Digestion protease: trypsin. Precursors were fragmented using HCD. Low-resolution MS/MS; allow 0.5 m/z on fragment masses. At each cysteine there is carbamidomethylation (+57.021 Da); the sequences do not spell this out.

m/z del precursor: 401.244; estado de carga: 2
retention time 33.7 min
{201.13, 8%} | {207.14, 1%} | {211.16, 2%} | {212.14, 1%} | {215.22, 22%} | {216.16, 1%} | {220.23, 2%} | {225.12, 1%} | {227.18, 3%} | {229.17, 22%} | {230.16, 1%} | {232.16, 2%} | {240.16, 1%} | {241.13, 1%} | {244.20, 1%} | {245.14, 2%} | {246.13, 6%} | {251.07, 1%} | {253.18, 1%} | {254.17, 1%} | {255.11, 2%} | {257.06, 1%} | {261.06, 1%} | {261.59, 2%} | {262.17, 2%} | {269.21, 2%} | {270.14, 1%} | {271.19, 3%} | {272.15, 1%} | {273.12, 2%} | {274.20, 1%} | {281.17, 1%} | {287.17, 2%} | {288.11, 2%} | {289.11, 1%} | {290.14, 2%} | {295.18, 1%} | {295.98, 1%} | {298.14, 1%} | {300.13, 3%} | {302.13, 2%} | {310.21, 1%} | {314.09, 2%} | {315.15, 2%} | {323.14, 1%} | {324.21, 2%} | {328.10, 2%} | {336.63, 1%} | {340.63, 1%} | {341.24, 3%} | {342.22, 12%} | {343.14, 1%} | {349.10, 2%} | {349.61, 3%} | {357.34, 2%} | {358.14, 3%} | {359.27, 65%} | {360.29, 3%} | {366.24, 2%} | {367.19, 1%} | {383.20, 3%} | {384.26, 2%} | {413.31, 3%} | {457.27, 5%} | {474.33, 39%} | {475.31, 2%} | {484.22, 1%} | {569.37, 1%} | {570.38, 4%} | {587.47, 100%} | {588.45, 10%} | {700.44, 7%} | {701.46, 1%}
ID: TLLDLAR (low, 50%) or TILDLAR (low, 50%)
Mass alone cannot separate the I and L versions.
Fragment annotation, assuming the first:
- 215.22: b2
- 229.17: y2-NH3
- 246.13: y2
- 341.24: y3-H2O
- 342.22: y3-NH3
- 359.27: y3
- 360.29: y3+i
- 457.27: y4-NH3
- 474.33: y4
- 475.31: y4+i
- 570.38: y5-NH3
- 587.47: y5
- 588.45: y5+i
- 700.44: y6
- 701.46: y6+i